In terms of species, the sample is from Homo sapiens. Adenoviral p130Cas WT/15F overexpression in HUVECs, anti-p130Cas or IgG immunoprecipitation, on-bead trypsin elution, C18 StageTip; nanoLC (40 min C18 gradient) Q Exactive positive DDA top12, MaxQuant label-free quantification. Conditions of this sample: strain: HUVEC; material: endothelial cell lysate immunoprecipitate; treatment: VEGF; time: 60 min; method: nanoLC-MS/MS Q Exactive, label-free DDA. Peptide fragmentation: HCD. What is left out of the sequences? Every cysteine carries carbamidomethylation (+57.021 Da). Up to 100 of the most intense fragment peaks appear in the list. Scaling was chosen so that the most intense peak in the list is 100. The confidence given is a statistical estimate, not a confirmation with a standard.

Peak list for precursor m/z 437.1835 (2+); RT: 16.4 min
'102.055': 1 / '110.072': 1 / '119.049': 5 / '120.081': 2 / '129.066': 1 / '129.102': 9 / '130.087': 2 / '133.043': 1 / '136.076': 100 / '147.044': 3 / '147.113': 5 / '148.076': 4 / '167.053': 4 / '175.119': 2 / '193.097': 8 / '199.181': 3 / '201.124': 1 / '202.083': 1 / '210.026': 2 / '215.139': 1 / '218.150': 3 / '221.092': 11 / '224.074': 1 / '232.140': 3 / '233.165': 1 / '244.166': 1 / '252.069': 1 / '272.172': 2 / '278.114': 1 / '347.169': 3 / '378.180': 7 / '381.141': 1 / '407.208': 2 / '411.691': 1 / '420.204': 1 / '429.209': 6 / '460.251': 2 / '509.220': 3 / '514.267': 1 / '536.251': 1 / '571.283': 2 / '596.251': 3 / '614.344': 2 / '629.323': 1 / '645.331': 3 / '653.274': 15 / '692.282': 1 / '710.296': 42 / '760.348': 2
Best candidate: YGGSMCAK
Conf.: near certain
Modified residues: only the fixed ones; Precursor mass error: +0.4 ppm; Explained intensity: 76%; Protein: Large ribosomal subunit protein eL34 (RPL34, P49207); Location: 78-85; Taxon: Homo sapiens; Measured neutral mass: 872.352 Da; Stretches of unproven order: none
Fragment ions: imm. Y = 136.076 | y7 = 710.296 | y6 = 653.274 | b2 = 221.092 | y1-18 = 129.102 | a2 = 193.097 | y3 = 378.180 | y1 = 147.113 | y5 = 596.251 | y4 = 509.220 | y2 = 218.150 | y1-17 = 130.087 | b3 = 278.114 | imm. C(cam) = 133.043 | y7-18 = 692.282 | y2-17 = 201.124 | int(GGS) = 202.083